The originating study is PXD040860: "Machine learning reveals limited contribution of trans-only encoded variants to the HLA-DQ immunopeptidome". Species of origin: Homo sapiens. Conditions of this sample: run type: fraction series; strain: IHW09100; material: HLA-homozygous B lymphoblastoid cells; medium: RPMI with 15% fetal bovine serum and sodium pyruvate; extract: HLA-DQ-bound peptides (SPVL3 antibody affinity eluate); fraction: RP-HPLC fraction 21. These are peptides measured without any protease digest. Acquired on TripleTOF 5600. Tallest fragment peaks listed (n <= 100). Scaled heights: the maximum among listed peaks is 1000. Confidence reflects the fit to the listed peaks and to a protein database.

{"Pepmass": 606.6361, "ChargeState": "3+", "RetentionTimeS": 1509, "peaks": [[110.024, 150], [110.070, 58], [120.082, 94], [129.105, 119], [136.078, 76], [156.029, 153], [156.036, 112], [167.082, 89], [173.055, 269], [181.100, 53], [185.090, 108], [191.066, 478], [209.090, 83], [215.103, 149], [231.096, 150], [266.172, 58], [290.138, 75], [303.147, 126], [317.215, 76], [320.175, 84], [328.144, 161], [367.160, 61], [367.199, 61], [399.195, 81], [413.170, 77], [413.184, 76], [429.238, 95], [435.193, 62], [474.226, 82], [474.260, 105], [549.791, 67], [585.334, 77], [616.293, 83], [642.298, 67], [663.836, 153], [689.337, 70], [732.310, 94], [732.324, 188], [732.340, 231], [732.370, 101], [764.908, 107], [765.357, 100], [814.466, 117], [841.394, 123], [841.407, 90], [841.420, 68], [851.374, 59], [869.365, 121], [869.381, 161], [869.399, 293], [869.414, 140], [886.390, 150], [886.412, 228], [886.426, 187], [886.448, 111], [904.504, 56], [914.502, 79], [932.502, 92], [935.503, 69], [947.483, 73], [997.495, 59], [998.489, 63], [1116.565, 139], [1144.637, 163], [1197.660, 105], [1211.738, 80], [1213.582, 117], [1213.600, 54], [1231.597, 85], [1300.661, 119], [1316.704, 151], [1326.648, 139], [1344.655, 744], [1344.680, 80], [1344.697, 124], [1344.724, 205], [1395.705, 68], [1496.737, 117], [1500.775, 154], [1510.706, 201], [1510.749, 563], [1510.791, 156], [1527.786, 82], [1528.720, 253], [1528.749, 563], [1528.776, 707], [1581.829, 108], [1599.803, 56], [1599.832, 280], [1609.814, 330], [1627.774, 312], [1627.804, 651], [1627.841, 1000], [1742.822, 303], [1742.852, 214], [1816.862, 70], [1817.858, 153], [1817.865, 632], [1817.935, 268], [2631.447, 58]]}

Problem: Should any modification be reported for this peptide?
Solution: Yes, the following: cyclisation to pyroglutamate on the N-terminus.

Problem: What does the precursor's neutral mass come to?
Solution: Take the m/z, subtract 1.00728, multiply what remains by 3, and you get 1816.886 Da.

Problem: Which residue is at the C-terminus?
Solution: Glycine (G)

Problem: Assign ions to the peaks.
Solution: 110.070 imm. H | 120.082 imm. F | 136.078 imm. Y | 173.055 y_2-H2O | 191.066 y_2 | 290.138 y_3 | 399.195 internal PSVD | 413.170 b_4 | 435.193 b_7^2 | 474.226 y_5 | 585.334 internal YRHK | 616.293 b_10^2 | 663.836 b_11-H2O^2 | 732.324 b_6 | 764.908 b_13^2 | 841.407 a_7 | 851.374 b_7-H2O | 869.399 b_7 | 932.502 y_9-NH3 | 997.495 b_8 | 998.489 b_8 isotope | 1213.582 b_10-H2O | 1231.597 b_10 | 1326.648 b_11-H2O | 1344.680 b_11 | 1500.775 a_13 | 1510.749 b_13-H2O | 1528.749 b_13 | 1599.832 a_14 | 1609.814 b_14-H2O | 1627.841 b_14 | 1742.852 b_15

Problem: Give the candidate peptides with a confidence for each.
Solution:
  (pyro)-QSVDYRHKFSLPSVDG 99%

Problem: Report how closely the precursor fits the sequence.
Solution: Calculated m/z 606.6321 implies an error of +6.6 ppm.

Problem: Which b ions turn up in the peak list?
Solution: b4, b6, b7, b8, b10, b11, b13, b14 and b15.

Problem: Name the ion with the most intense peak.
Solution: Identity of m/z 1627.841: b_14 - the first 14 residues (QSVDYRHKFSLPSV), charge 1+.

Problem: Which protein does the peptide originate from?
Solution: Cytokine receptor common subunit gamma (IL2RG, P31785), residues 200 to 215.